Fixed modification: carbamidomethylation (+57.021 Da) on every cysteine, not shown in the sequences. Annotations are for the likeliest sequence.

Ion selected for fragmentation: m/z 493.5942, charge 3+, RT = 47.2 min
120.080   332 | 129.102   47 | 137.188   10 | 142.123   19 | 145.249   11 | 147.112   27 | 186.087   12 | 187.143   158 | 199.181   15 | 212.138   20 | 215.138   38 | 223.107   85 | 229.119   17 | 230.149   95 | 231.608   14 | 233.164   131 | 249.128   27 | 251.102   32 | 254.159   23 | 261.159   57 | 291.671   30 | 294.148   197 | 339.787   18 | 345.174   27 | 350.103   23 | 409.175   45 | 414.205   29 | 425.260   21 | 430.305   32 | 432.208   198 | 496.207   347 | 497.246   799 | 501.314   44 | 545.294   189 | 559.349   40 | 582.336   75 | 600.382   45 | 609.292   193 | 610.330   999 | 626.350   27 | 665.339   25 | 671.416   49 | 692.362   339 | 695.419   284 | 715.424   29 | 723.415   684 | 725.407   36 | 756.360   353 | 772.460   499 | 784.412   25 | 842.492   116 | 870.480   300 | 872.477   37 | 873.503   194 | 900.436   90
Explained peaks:
y1 +K	147.112
y2 +M(ox)	294.148
y3 +D	409.175
y4 +S	496.207
y5 +L	609.292
y6 +F	756.360
b2 +RP	254.159
b4 +QD	497.246
b4^2	249.128
b5 +L	610.330
b6 +I	723.415
b7 +F	870.480
y1-H2O	129.102
y2-CH4SO	230.149
y3-CH4SO	345.174
y4-CH4SO	432.208
y5-CH4SO	545.294
y6-CH4SO	692.362
a5	582.336
a6	695.419
a7	842.492
int(DL)	229.119
int(IF-CO)	233.164
int(IF)	261.159
int(SDM(ox))	350.103
Imm-F	120.080
Sequence: RPQDLIFLSDM(ox)K (confidence 0.99)
Modified residues: oxidation on M11
Formula: C65H107N17O20S
Error: +0.6 ppm
Share of listed intensity explained: 78%
Backbone bonds with an ion: 9 of 11
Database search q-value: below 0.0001
Protein: Aconitate hydratase A (acnA, P63433)
Position in protein: 380-391
Species: Staphylococcus aureus

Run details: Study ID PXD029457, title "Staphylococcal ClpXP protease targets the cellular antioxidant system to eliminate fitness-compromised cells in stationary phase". Sample source (organism): Staphylococcus aureus. Proteins were digested with trypsin. Mass spectrometer: Orbitrap Fusion Lumos.